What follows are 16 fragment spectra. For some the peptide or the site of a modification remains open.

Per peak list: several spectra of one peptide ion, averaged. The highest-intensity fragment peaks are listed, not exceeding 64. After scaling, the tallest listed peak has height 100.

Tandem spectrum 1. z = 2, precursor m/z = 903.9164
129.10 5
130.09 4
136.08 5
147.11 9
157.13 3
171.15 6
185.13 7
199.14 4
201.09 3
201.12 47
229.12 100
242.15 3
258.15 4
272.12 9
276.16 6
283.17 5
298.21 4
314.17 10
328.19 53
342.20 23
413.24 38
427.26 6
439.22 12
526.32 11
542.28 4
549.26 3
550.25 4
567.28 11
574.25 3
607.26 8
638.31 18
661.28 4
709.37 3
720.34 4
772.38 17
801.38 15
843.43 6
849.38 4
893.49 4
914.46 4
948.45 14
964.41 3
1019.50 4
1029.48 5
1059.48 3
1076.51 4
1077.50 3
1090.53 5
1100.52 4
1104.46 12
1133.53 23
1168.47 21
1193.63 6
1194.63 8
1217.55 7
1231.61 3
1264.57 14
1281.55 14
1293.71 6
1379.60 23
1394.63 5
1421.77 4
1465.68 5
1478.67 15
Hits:
* DLVVDMGQ(+0.98)FYAQYEK: 99%
PTMs: deamidation on Q8
Ion assignments: 229.12 b2, 328.19 b3, 201.12 a2, 638.31 y5, 801.38 y6, 948.45 y7, 439.22 y3, 567.28 y4, 314.17 internal-VVD, 147.11 y1, 276.16 y2, 171.15 internal-VV-CO, 427.26 b4, 136.08 imm(Y), 129.10 y1-H2O, 542.28 b5, 550.25 y4-NH3, 258.15 y2-H2O, 199.14 internal-VV, 130.09 y1-NH3, 1077.50 y8, 1059.48 y8-H2O, 549.26 y4-H2O

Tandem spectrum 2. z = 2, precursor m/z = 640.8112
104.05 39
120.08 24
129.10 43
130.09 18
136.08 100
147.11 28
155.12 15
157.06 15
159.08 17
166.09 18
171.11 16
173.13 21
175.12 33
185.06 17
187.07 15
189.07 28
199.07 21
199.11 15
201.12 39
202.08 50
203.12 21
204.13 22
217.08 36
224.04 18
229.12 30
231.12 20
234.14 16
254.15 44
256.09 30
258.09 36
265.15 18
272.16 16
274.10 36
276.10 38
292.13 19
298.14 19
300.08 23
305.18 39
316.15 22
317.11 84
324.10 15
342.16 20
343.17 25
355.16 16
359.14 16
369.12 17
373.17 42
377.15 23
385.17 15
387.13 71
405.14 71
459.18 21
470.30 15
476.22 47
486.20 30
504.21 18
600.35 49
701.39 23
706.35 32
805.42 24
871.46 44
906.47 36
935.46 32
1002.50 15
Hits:
* SNDLTVNC(+15.99)LTGK: 90%
PTMs: oxidation on C8
Ion assignments: 317.11 b3, 202.08 b2, 129.10 y1-H2O, 305.18 y3, 147.11 y1, 300.08 b3-NH3, 204.13 y2, 130.09 y1-NH3, 185.06 b2-NH3

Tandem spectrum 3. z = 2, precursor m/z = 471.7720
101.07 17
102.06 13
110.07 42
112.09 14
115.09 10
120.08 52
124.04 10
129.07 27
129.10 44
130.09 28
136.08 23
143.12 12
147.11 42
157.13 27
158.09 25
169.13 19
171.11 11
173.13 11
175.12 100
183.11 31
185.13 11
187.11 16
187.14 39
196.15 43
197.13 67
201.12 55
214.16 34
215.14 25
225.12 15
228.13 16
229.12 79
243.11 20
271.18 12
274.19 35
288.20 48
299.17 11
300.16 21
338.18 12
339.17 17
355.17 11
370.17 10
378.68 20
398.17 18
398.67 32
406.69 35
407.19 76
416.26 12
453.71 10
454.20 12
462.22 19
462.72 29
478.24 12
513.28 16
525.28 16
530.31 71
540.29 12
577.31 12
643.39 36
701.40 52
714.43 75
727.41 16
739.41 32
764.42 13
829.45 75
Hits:
* LDAINQLR: 99%
PTMs: none
Ion assignments: 175.12 y1, 229.12 b2, 829.45 y7, 714.43 y6, 530.31 y4, 201.12 a2, 288.20 y2, 643.39 y5, 158.09 y1-NH3, 300.16 b3, 101.07 imm(Q), 513.28 y4-NH3, 112.09 imm(R-NH3), 416.26 y3, 271.18 y2-NH3, 299.17 internal-AIN

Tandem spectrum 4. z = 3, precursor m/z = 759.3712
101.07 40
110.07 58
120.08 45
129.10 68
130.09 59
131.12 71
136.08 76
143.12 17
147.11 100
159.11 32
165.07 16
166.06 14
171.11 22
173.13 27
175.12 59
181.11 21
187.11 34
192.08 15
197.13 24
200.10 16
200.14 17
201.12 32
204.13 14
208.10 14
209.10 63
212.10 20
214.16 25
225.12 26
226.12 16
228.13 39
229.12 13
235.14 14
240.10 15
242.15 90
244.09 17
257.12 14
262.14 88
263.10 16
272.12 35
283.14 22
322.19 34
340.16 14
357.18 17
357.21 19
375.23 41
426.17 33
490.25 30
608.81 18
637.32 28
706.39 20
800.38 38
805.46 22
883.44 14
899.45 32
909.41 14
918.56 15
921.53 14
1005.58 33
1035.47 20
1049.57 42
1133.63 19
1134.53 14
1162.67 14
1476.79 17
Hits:
* LQM(+15.99)QQLQQNNIVYFDLDK with a sodium ion in place of a proton (+21.982 Da) (unlocalised): 60%
Ion assignments: 147.11 y1, 242.15 b2, 262.14 y2, 136.08 imm(Y), 129.10 y1-H2O, 130.09 y1-NH3, 120.08 imm(F), 375.23 y3, 101.07 imm(Q), 225.12 b2-NH3, 214.16 a2, 357.21 y3-H2O

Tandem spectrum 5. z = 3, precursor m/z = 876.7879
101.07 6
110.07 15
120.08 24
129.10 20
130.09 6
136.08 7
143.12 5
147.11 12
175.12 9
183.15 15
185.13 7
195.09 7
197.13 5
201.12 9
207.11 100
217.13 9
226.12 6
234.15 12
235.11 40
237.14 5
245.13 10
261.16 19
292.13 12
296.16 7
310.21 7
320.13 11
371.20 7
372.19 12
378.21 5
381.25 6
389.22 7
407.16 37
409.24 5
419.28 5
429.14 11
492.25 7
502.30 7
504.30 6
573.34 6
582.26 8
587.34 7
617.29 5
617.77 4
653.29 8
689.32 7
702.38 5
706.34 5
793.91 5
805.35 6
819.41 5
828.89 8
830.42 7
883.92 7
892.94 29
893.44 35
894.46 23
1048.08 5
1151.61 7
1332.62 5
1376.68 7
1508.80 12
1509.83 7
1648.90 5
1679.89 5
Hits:
* SFGDIPLVHGM(+15.99)PFVSGVGIEALQNK: 85%
PTMs: oxidation on M11
Ion assignments: 207.11 a2, 235.11 b2, 407.16 b4, 120.08 imm(F), 129.10 y1-H2O, 261.16 y2, 110.07 imm(H), 147.11 y1, 372.19 y3-NH3, 292.13 b3, 320.13 internal-FGD, 245.13 internal-PF, 217.13 internal-PF-CO, 389.22 y3, 310.21 internal-PLV, 185.13 internal-AL, 371.20 y3-H2O, 502.30 y4, 195.09 internal-HG, 504.30 internal-PLVHG, 573.34 y5, 101.07 imm(Q), 130.09 y1-NH3, 702.38 y6, 237.14 internal-VH

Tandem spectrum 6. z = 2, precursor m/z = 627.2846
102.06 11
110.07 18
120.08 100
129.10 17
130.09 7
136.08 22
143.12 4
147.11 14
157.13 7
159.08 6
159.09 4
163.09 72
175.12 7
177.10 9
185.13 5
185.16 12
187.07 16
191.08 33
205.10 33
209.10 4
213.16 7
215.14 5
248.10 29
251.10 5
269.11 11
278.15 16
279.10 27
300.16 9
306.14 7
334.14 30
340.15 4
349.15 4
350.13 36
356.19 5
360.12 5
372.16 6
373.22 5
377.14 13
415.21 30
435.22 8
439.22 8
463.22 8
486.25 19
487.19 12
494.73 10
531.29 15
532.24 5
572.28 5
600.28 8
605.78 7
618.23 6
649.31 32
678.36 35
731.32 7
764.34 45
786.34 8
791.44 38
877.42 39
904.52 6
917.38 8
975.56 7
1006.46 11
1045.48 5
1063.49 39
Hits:
* (+43.01)-FGELDYAHMK: 99%
PTMs: carbamylation on the N-terminus
Ion assignments: 120.08 imm(F), 163.09 a1, 764.34 y6, 877.42 y7, 1063.49 y9, 350.13 internal-DYA, 191.08 b1, 649.31 y5, 415.21 y3, 248.10 b2, 279.10 internal-DY, 136.08 imm(Y), 486.25 y4, 110.07 imm(H), 129.10 y1-H2O, 278.15 y2, 187.07 internal-GE, 147.11 y1, 377.14 b3, 487.19 internal-DYAH, 102.06 imm(E), 269.11 internal-HM, 1006.46 y8, 494.73 y8-H2O^2, 300.16 internal-GEL, 439.22 y7^2, 463.22 internal-LDYA, 130.09 y1-NH3, 372.16 internal-YAH, 159.08 internal-GE-CO, 251.10 internal-DY-CO, 1045.48 y9-H2O, 340.15 internal-AHM, 349.15 a3, 209.10 internal-AH

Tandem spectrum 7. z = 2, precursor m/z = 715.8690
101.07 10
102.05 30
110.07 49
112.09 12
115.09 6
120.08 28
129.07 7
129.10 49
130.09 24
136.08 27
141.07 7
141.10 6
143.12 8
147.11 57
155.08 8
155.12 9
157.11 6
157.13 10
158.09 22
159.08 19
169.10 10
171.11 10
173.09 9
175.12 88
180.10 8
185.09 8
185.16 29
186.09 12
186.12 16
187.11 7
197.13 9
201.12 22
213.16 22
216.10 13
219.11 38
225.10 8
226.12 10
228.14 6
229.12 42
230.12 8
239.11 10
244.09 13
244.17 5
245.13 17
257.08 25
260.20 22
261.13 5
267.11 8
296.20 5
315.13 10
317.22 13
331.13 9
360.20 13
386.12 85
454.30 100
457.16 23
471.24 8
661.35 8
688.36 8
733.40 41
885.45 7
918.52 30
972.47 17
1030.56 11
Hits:
* VLM(+15.99)VSSHTQDGLK: 99%
PTMs: oxidation on M3
Ion assignments: 147.11 y1, 129.10 y1-H2O, 110.07 imm(H), 185.16 a2, 130.09 y1-NH3, 213.16 b2, 260.20 y2, 972.47 y9, 317.22 y3, 360.20 b3, 101.07 imm(Q), 661.35 y6, 296.20 b3-CH4SO

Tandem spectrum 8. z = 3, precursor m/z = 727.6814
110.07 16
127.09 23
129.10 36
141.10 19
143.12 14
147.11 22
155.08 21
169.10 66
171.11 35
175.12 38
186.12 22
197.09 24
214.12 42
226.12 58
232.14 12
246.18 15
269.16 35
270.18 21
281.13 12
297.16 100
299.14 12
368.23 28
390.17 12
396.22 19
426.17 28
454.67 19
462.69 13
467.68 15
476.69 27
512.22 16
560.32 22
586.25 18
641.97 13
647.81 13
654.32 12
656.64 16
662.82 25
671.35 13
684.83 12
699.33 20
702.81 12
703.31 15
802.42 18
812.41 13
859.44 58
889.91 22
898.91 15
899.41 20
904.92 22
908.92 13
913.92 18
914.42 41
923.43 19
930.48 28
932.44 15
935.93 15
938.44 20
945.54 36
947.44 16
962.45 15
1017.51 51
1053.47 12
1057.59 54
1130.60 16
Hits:
* VNPGGSVSDTVISAGGGQSLQGR with a potassium ion in place of a proton (+37.956 Da) (unlocalised): 90%
Ion assignments: 859.44 y9, 1017.51 y11, 214.12 b2, 175.12 y1, 930.48 y10, 197.09 b2-NH3, 186.12 a2, 560.32 y5, 899.41 y19-NH3^2 isotope, 802.42 y8, 656.64 y21^3, 1130.60 y12, 898.91 y19-NH3^2, 935.93 y20^2, 671.35 y6-NH3, 232.14 y2, 299.14 internal-PGGS

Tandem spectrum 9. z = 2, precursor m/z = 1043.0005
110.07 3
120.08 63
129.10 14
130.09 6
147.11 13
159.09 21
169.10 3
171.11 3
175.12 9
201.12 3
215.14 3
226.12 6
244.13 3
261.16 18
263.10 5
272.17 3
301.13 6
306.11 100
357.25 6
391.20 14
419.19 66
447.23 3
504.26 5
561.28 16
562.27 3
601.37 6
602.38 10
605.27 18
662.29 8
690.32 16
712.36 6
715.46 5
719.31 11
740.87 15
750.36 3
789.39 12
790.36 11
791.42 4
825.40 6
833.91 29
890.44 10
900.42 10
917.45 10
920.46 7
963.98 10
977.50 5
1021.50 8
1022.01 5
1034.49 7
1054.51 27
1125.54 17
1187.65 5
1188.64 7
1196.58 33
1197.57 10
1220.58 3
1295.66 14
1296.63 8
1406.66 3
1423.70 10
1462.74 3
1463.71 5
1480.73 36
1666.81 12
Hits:
* (+43.01)-DFLWGGAVAAHQVEGGWNK: 99%
PTMs: carbamylation on the N-terminus
Ion assignments: 306.11 b2, 419.19 b3, 120.08 imm(F), 1480.73 y15, 1196.58 y11, 833.91 y16^2, 1054.51 y9, 159.09 imm(W), 261.16 y2, 605.27 b4, 1125.54 y10, 561.28 y5, 690.32 y6, 740.87 y15^2, 391.20 a3, 1295.66 y12, 129.10 y1-H2O, 147.11 y1, 1666.81 y16, 789.39 y7, 790.36 b7, 719.31 b6, 917.45 y8, 1197.57 y11 isotope, 900.42 y8-NH3, 1423.70 y14, 890.44 y17^2, 963.98 y18^2, 662.29 b5, 1034.49 prec-NH3^2, 301.13 internal-WN, 712.36 y14^2, 130.09 y1-NH3, 825.40 y16-NH3^2, 504.26 y4, 1463.71 y15-NH3, 244.13 y2-NH3, 562.27 y5 isotope, 110.07 imm(H), 171.11 internal-AV, 447.23 y3

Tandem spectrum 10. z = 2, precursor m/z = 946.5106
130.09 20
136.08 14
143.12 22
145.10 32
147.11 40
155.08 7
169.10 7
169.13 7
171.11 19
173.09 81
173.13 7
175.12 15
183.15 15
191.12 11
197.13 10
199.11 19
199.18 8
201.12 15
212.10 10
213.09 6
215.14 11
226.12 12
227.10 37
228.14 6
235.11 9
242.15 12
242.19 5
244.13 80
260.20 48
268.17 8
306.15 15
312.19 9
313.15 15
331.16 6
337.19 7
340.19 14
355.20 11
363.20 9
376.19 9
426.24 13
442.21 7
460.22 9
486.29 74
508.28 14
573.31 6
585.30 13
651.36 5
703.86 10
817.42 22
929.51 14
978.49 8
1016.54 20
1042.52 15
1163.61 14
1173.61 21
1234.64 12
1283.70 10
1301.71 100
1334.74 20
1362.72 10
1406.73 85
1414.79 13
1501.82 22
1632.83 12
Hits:
* TAAFSLPLLQNLDPELK + a sodium ion in place of a proton (+21.982 Da) (site open): 99%
Ion assignments: 1301.71 y11, 1406.73 b13, 173.09 b2, 244.13 b3, 486.29 y4, 260.20 y2, 147.11 y1, 227.10 internal-PE, 145.10 a2, 1501.82 y13, 130.09 y1-NH3, 199.11 internal-PE-CO, 201.12 internal-SL, 306.15 internal-AFS, 340.19 internal-PEL, 1414.79 y12, 226.12 b3-H2O, 242.15 internal-LQ, 1632.83 b15, 1283.70 y11-H2O, 235.11 internal-FS, 460.22 b5-H2O, 978.49 y8, 173.13 internal-SL-CO, 155.08 b2-H2O, 573.31 b6-H2O, 228.14 internal-NL, 242.19 y2-H2O, 651.36 y11^2

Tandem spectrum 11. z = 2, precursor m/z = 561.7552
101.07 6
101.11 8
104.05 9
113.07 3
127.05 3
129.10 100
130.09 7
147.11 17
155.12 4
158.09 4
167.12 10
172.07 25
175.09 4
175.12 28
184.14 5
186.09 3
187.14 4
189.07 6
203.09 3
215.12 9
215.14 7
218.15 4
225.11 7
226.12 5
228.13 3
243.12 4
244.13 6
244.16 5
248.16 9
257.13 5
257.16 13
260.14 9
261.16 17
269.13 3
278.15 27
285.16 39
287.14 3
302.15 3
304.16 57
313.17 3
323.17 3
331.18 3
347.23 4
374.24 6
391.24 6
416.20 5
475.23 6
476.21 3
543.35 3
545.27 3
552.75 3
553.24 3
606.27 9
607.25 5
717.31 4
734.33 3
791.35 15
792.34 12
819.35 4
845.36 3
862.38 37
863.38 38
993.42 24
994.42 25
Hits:
* KMAGQMGN(+0.98)ER: 80%
* KMAGQ(+0.98)MGNER: 15%
The peaks do not settle the modification site.
Ion assignments under the best match: 304.16 y2, 863.38 y8, 175.12 y1, 994.42 y9, 791.35 a8, 792.34 y7, 260.14 b2, 104.05 imm(M), 101.11 a1, 101.07 imm(Q), 607.25 y5, 257.13 internal-AGQ, 158.09 y1-NH3, 717.31 y6-H2O, 819.35 b8, 243.12 b2-NH3, 476.21 y4, 845.36 y8-H2O, 552.75 prec-H2O^2, 553.24 prec-NH3^2, 331.18 b3, 287.14 y2-NH3, 313.17 b3-H2O

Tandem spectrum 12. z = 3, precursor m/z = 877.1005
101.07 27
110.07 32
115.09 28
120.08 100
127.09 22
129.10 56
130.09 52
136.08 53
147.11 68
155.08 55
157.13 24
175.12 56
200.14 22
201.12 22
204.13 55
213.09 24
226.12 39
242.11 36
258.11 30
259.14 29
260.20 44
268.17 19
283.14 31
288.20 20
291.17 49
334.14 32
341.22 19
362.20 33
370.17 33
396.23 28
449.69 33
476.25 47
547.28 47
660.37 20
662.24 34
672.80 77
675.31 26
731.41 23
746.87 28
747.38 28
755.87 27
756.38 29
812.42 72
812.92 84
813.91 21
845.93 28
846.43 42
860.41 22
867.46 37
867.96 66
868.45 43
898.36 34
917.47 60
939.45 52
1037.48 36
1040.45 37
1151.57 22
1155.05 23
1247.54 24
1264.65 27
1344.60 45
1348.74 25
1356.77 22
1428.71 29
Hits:
* AAPGSQAAYSNLAFDLLADALANASGK, carrying a sodium ion in place of a proton (+21.982 Da) at an undetermined site: 90%
Ion assignments: 120.08 imm(F), 147.11 y1, 917.47 y10, 129.10 y1-H2O, 204.13 y2, 136.08 imm(Y), 130.09 y1-NH3, 291.17 y3, 547.28 y6, 476.25 y5, 846.43 y9, 226.12 internal-APG, 242.11 internal-PGS, 370.17 internal-PGSQ, 362.20 y4, 258.11 internal-ADA, 115.09 a2, 101.07 imm(Q), 731.41 y8, 660.37 y7

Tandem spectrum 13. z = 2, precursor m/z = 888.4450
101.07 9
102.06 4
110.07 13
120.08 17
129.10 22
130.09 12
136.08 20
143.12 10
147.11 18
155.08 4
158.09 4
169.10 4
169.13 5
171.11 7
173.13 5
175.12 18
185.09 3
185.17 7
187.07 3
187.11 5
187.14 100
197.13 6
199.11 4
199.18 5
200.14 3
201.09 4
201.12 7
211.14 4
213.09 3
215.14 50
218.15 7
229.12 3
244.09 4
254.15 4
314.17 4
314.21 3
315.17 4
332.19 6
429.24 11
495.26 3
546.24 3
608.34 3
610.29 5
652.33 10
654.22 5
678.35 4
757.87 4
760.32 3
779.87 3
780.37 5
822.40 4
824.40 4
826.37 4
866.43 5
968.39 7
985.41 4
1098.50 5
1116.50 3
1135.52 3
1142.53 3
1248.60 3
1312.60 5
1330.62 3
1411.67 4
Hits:
* TIVDVLDATTTLYNAK, carrying a potassium ion in place of a proton (+37.956 Da) at an undetermined site: 99%
Ion assignments: 187.14 a2, 215.14 b2, 129.10 y1-H2O, 136.08 imm(Y), 147.11 y1, 130.09 y1-NH3, 429.24 b4, 201.12 y2-NH3, 218.15 y2, 332.19 y3, 197.13 b2-H2O, 315.17 y3-NH3, 314.17 internal-VDV, 200.14 y2-H2O, 1248.60 y11, 495.26 y4, 314.21 b3, 608.34 y5

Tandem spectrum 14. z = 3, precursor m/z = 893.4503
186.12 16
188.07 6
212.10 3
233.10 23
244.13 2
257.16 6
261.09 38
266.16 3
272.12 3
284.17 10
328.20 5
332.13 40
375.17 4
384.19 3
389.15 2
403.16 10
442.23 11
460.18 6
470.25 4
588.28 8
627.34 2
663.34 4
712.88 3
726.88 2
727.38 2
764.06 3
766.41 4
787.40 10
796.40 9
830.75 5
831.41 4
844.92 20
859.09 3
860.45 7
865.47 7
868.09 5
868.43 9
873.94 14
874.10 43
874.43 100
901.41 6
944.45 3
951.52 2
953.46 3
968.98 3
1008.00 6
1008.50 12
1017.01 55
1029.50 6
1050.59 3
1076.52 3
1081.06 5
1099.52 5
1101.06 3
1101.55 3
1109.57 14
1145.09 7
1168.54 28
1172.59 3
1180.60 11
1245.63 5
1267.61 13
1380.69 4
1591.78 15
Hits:
* MEAAGKPTNKPNLVC(+57.02)GPVQICWHK: 90%
PTMs: carbamidomethylation on C15
Ion assignments: 874.43 b17-H2O^2, 332.13 b3, 261.09 b2, 233.10 a2, 284.17 y2, 403.16 b4, 588.28 b6, 257.16 internal-AGK, 460.18 b5, 328.20 internal-AAGK, 470.25 y3, 375.17 a4, 266.16 y2-H2O, 272.12 internal-EAA

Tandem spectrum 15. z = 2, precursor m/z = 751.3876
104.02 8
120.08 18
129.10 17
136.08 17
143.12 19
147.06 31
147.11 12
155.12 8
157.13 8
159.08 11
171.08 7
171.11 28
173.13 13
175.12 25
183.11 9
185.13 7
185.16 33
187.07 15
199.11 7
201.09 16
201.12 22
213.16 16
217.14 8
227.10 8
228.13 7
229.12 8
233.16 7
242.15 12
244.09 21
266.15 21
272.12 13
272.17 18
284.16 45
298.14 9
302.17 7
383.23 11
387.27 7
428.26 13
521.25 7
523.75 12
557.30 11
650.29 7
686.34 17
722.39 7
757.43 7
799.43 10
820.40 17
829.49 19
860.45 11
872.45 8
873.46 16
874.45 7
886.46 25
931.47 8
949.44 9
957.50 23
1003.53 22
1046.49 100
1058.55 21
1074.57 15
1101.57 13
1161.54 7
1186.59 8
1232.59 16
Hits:
* (+71.04)-VLC(+57.02)TASIEEGVPR: 99%
PTMs: propionamide on the N-terminus and carbamidomethylation on C3
Ion assignments: 171.11 b1, 886.46 y8, 175.12 y1, 957.50 y9, 1058.55 y10, 143.12 a1, 272.17 y2, 686.34 y6, 428.26 y4, 557.30 y5, 799.43 y7

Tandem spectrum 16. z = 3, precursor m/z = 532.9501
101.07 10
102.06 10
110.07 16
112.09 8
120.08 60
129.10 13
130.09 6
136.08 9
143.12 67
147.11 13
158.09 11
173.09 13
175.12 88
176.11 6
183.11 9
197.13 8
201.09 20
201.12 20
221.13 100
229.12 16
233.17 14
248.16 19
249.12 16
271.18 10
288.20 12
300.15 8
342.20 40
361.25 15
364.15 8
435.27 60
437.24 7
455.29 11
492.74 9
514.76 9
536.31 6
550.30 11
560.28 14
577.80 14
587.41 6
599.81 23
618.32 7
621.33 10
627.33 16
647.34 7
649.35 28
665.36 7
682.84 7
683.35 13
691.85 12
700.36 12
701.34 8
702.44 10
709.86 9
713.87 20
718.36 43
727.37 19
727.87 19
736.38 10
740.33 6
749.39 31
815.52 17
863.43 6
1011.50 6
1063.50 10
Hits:
* VAEVGITGLNADFLR plus a sodium ion in place of a proton (+21.982 Da), site not determined: 99%
Ion assignments: 175.12 y1, 143.12 a2, 435.27 y3, 120.08 imm(F), 749.39 y14^2, 649.35 y12^2, 599.81 y11^2, 713.87 y13^2, 288.20 y2, 158.09 y1-NH3, 102.06 imm(E), 271.18 y2-NH3, 514.76 y9^2, 300.15 b3, 112.09 imm(R-NH3), 740.33 y6-NH3

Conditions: The sample analysed here came from Escherichia coli. The method of fragmentation was HCD.